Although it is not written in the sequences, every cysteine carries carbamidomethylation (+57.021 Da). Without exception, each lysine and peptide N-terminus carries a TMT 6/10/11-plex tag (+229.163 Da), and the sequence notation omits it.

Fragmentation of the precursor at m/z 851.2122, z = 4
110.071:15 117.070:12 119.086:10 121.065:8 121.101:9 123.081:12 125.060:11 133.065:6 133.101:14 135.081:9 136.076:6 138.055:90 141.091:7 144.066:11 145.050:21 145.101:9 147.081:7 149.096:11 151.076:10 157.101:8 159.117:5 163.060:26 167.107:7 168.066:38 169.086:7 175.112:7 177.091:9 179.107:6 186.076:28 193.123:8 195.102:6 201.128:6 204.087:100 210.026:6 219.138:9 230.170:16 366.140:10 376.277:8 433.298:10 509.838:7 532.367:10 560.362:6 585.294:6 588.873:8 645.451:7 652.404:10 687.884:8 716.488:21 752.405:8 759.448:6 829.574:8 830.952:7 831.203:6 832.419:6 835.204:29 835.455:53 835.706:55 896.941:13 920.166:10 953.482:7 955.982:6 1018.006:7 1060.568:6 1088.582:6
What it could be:
1. VVRNEFTLGEECELETM(+15.99)TGEKVK (90%)
Monoisotopic mass: 3400.7827 Da
Mass error: +10.9 ppm
Backbone bonds with an ion: 9 of 22
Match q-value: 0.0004
Taxon: Mus musculus
Peaks accounted for:
| m/z | ion |
|---|---|
| 230.170 | intact tag |
| 376.277 | y1+ |
| 509.838 | y5++ |
| 560.362 | y6++ |
| 687.884 | b10++ |
| 752.405 | b11++ |
| 832.419 | b12++ |
| 835.204 | precursor-CH4SO++++ |
| 835.455 | precursor-CH4SO++++ iso1 |
| 835.706 | precursor-CH4SO++++ iso2 |
| 896.941 | b13++ |
| 953.482 | b14++ |
| 1018.006 | b15++ |

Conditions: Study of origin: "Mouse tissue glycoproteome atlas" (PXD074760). The sample originates from Mus musculus. Recorded for this sample: strain: C57BL/6N; material: small intestine; extract: glycopeptide enriched (ZIC-HILIC); sex: 5 male and 5 female mice plus pooled reference in one TMT set. Proteolysis: trypsin. For these measurements the instrument was Orbitrap Exploris 240 and fragmentation was done by HCD.